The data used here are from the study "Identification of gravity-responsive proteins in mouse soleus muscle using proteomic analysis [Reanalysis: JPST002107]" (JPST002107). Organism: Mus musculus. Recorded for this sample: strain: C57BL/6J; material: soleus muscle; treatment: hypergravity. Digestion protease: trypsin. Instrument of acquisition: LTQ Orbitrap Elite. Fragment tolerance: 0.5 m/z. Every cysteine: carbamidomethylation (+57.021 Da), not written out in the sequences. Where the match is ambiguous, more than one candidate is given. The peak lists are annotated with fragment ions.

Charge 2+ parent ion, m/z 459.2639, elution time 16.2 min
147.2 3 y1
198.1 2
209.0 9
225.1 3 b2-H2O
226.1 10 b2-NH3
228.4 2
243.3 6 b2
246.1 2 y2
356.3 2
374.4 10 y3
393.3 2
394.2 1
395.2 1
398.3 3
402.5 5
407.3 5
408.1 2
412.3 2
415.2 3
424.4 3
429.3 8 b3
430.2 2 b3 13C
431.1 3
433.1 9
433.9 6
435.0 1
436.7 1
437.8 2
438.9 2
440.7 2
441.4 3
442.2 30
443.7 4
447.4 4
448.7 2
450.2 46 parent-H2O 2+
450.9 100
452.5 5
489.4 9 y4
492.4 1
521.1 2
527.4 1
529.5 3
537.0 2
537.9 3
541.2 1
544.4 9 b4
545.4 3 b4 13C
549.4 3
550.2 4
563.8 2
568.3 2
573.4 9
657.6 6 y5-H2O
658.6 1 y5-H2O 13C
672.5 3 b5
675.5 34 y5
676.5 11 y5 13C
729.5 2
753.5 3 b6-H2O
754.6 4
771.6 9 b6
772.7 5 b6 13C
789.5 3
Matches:
#1 NKWDKVK [99%]
PTMs: none
Explained intensity: 41%
Cleavages seen: 5 of 6
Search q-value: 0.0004
Protein match: Alpha-actinin-2 (Actn2, Q9JI91)
Observed mass: 916.513 Da
Order not fixed by the main ion series: N1-K2